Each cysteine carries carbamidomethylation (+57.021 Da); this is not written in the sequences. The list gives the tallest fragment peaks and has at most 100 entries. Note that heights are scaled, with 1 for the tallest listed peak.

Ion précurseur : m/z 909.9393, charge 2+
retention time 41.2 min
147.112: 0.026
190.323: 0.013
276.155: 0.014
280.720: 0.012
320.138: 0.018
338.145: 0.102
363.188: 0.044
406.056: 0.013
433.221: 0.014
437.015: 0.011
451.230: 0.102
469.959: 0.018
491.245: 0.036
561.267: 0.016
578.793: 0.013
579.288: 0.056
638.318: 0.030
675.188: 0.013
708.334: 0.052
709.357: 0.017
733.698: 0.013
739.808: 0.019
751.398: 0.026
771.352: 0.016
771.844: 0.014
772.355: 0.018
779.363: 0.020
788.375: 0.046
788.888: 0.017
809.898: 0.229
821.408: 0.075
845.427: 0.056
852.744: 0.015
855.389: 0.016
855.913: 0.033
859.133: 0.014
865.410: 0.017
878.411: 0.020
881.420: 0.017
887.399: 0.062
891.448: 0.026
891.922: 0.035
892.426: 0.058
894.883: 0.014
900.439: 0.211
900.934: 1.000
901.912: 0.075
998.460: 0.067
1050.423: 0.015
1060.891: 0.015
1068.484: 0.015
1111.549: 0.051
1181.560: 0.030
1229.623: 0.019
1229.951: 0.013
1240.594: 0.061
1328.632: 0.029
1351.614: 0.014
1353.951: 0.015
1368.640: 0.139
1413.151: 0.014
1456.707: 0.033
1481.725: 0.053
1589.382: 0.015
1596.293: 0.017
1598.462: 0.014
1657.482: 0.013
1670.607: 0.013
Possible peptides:
* EAHIQELSCLFQSEK: 99%
Mods: only the fixed ones
Theoretical neutral mass: 1817.8618 Da
Precursor error: +1.2 ppm
Intensity explained: 70%
Order not shown by the fragments: S8-C9
Fragment matches:
m/z 147.112: y1
m/z 276.155: y2
m/z 320.138: b3-H2O
m/z 338.145: b3
m/z 363.188: y3
m/z 433.221: b4-H2O
m/z 451.230: b4
m/z 491.245: y4
m/z 561.267: b5-H2O
m/z 579.288: b5
m/z 638.318: y5
m/z 708.334: b6
m/z 751.398: y6
m/z 772.355: b13^2+
m/z 809.898: y13^2+
m/z 821.408: b7
m/z 845.427: y14^2+
m/z 900.934: precursor-H2O^2+
m/z 998.460: y8
m/z 1068.484: b9
m/z 1111.549: y9
m/z 1181.560: b10
m/z 1240.594: y10
m/z 1328.632: b11
m/z 1351.614: y11-NH3
m/z 1368.640: y11
m/z 1456.707: b12
m/z 1481.725: y12

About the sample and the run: Experimental condition: run type: standard. Fragmentation was done with HCD. The peptides are synthetic standards.